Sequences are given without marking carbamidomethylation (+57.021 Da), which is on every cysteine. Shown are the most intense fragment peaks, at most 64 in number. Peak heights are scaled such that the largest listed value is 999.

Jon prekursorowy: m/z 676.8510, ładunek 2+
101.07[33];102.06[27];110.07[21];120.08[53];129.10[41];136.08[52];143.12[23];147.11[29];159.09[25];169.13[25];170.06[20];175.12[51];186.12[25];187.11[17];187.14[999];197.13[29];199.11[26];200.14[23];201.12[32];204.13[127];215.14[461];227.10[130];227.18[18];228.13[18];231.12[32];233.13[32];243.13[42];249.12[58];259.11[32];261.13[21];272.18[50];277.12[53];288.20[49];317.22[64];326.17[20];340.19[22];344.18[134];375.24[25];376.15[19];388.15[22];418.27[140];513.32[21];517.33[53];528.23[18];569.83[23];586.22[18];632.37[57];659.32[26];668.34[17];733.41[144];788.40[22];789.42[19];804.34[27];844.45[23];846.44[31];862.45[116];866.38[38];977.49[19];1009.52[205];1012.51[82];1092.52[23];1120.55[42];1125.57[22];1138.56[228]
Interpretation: TLEFETDVTIGK
P(correct): 99%
Modified residues: none; Chemical formula: C60H97N13O22; Calculated mass: 1351.6871 Da; Precursor mass error: +0.2 ppm; Matched intensity: 74%; Cleavages seen: 10 of 11; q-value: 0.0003; Protein match: Thioredoxin domain-containing protein (PSYICH_LOCUS3055, A0A9P0CJM9); Taxon: Psylliodes chrysocephalus; Precursor neutral mass: 1351.687 Da; Order not shown by the fragments: T1-L2
Fragment assignments: 187.14 = a2, 215.14 = b2, 1138.56 = y10, 1009.52 = y9, 733.41 = y7, 418.27 = y4, 344.18 = b3, 204.13 = y2, 862.45 = y8, 317.22 = y3, 249.12 = EF-CO internal, 632.37 = y6, 517.33 = y5, 277.12 = EF internal, 120.08 = imm. F, 1120.55 = y10-H2O, 243.13 = LE internal, 129.10 = y1-H2O, 201.12 = VT internal, 259.11 = EF-H2O internal, 197.13 = b2-H2O, 147.11 = y1, 102.06 = imm. E, 186.12 = y2-H2O, 844.45 = y8-H2O, 326.17 = b3-H2O, 668.34 = parent-NH3^2+, 187.11 = y2-NH3

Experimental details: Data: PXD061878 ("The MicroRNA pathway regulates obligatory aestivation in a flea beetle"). Sample organism: Psylliodes chrysocephalus. Experimental condition: material: whole body, adult females (pool of 4). Cleavage enzyme: trypsin. The mass spectrometer used was Q Exactive, with HCD as the fragmentation method.